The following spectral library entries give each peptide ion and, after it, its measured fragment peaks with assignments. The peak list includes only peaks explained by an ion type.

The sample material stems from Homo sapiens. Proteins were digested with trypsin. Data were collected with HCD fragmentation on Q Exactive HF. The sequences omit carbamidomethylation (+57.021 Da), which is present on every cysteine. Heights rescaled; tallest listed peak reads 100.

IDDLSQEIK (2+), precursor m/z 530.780
(101.071 : 11.00) immonium Q
(129.102 : 22.59) y1-H2O
(130.086 : 14.74) y1-NH3
(147.113 : 37.23) y1
(201.124 : 94.82) a2
(215.139 : 3.77) int(EI-CO)
(216.098 : 28.91) int(SQ)
(229.118 : 73.73) b2
(231.061 : 7.47) int(DD)
(243.134 : 9.56) int(EI)
(258.109 : 18.33) int(QE)
(260.197 : 35.60) y2
(316.150 : 6.84) a3
(344.145 : 70.93) b3
(345.140 : 50.91) int(SQE)
(371.228 : 25.51) y3-H2O
(389.239 : 18.68) y3
(431.178 : 7.90) int(DDLS)
(444.210 : 6.65) int(DLSQ)
(458.225 : 17.97) int(LSQE)
(499.288 : 9.35) y4-H2O
(500.272 : 13.23) y4-NH3
(517.298 : 11.13) y4
(521.779 : 26.71) precursor-H2O^2
(604.330 : 80.41) y5
(717.415 : 34.22) y6
(832.441 : 72.95) y7
(929.459 : 10.64) y8-H2O
(930.448 : 6.50) y8-NH3
(947.469 : 100.00) y8
Match probability: 99%

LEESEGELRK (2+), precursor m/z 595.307
(102.056 : 21.84) immonium E
(112.088 : 5.13) immonium R-NH3
(129.103 : 11.27) y1-H2O
(130.087 : 13.45) y1-NH3
(147.113 : 4.62) y1
(159.077 : 13.96) int(EG-CO)
(187.072 : 5.41) int(EG)
(199.072 : 5.79) int(ES-H2O)
(215.139 : 100.00) a2
(217.082 : 4.15) int(ES)
(243.134 : 70.36) b2
(372.177 : 11.25) b3
(409.725 : 4.28) y7^2
(416.298 : 23.90) y3
(465.239 : 14.82) y8-H2O^2
(529.760 : 12.19) y9-H2O^2
(538.765 : 5.71) y9^2
(602.363 : 36.91) y5
(731.405 : 17.50) y6
(818.436 : 59.08) y7
(929.470 : 10.22) y8-H2O
(947.481 : 58.64) y8
(1076.522 : 15.59) y9
Match probability: 99%

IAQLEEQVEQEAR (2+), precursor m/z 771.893
(101.071 : 98.63) immonium Q
(157.134 : 31.54) a2
(175.119 : 33.52) y1
(185.129 : 36.87) b2
(200.103 : 35.72) int(AQ)
(214.155 : 21.40) int(QL-CO)
(215.140 : 6.09) int(LE-CO)
(225.124 : 6.52) int(LE-H2O)
(242.151 : 7.66) int(QL)
(243.134 : 12.27) int(LE)
(246.156 : 31.71) y2
(313.187 : 100.00) b3
(357.179 : 6.01) y6-H2O^2
(371.192 : 5.24) int(QLE)
(375.199 : 12.43) y3
(442.229 : 9.24) int(AQLE)
(503.257 : 34.18) y4
(632.299 : 57.81) y5
(670.825 : 19.43) y11-H2O^2
(731.369 : 39.89) y6
(841.416 : 7.54) y7-H2O
(859.426 : 50.78) y7
(988.470 : 94.73) y8
(1099.500 : 9.45) y9-H2O
(1117.514 : 94.24) y9
(1230.596 : 73.19) y10
(1341.633 : 6.22) y11-NH3
(1358.648 : 8.59) y11
Match probability: 99%